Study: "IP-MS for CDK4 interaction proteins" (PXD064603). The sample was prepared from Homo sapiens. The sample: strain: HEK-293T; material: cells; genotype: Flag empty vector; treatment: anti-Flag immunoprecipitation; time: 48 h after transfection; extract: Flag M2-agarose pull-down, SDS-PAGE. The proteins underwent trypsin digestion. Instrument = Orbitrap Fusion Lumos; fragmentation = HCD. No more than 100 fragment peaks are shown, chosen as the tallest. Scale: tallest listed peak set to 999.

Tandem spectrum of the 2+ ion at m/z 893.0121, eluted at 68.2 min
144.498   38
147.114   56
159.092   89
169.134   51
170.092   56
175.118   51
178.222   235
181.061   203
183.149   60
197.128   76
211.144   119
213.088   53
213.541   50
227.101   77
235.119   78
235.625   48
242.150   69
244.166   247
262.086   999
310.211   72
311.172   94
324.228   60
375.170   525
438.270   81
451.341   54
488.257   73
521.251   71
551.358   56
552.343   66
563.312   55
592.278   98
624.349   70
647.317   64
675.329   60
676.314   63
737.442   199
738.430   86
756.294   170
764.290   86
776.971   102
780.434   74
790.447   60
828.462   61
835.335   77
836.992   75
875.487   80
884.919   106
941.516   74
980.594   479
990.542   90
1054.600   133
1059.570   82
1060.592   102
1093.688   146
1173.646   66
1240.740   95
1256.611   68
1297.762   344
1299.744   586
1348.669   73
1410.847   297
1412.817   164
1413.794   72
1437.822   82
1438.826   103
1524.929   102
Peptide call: NM[+15.9949]ILGFLPVLQWLPK (very high)
Formula: C87H137N19O19S | Share of listed intensity explained: 44% | Bonds covered: 8 of 14 | Source protein: Sulfate transporter (SLC26A2, P50443) | Residues: 87-101 | Organism: Homo sapiens | Measured neutral mass: 1784.010 Da
Marked peaks: y(1) (147.114) | y(2) (244.166) | y(8) (980.594) | y(9) (1093.688) | y(10) (1240.740) | y(11) (1297.762) | y(12) (1410.847) | b(2) (262.086) | b(3) (375.170) | b(4) (488.257) | b(3)-CH4SO (311.172) | b(6)-NH3 (675.329) | internal-LPV (310.211) | internal-PVLQ (438.270) | internal-PVLQW (624.349) | immonium W (159.092)